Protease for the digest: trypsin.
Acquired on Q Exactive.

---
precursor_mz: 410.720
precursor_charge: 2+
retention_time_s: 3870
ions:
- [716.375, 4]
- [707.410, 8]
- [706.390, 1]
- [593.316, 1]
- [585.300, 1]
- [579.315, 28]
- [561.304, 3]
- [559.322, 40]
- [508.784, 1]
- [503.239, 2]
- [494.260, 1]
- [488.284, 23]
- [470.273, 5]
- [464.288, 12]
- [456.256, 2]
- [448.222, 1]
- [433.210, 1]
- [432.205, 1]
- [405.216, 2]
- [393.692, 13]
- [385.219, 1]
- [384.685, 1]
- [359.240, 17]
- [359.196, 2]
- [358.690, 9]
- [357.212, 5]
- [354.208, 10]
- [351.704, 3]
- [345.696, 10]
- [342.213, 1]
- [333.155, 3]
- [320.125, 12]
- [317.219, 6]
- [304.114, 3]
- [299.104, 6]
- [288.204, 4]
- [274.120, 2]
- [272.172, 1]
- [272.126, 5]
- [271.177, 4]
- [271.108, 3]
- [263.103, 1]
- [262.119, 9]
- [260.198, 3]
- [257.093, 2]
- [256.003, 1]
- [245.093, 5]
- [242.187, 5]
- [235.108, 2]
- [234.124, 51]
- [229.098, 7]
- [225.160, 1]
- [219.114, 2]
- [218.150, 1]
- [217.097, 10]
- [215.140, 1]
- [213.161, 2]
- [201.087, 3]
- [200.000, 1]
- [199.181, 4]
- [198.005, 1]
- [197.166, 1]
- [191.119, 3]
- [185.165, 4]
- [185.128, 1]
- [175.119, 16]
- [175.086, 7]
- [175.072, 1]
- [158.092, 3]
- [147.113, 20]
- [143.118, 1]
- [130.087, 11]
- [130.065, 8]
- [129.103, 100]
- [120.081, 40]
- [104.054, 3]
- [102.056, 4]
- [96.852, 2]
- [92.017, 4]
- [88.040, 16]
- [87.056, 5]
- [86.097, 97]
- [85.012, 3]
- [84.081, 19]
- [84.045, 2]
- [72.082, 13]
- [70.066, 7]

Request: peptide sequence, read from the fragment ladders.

The 2+ precursor ion, m/z 410.720, has neutral mass 819.425 Da.

Here is the y series, read from the C-terminus and starting from water plus a proton (19.018):
y1 175.119: +156.101 = R
y2 288.204: +113.085 = L/I
y3 359.240: +71.036 = A
y4 488.284: +129.044 = E
y5 559.322: +71.038 = A
y6 706.390: +147.068 = F
From the last y ion to the whole peptide (MH+): 114.04 = N

b ladder (N-terminus first), start = proton (1.007):
b2 262.119: +261.112 = a gap that could be F + N
b3 333.155: +71.036 = A

Answer: the peptide is NFAEALR, with calculated mass 819.424 Da. The masses do not tell L from I, so that choice is not read from the ladders.

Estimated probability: 0.99
Matched peaks:
  84.045 imm(E-H2O)
  86.097 imm(L/I)
  87.056 a_1
  102.056 imm(E)
  120.081 imm(F)
  158.092 y_1-NH3
  175.119 y_1
  185.128 int AL
  191.119 int FA-CO
  201.087 int AE
  219.114 int FA
  234.124 a_2
  245.093 b_2-NH3
  262.119 b_2
  271.177 y_2-NH3
  272.126 int AEA
  288.204 y_2
  333.155 b_3
  342.213 y_3-NH3
  359.240 y_3
  470.273 y_4-H2O
  488.284 y_4
  559.322 y_5
  706.390 y_6
Probably co-isolated: LKDFGIK (2+), giving y_1 147.113, b_2 242.187, y_2 260.198, y_3 317.219, b_3 357.212, y_4 464.288, b_5 561.304, y_5 579.315, y_6 707.410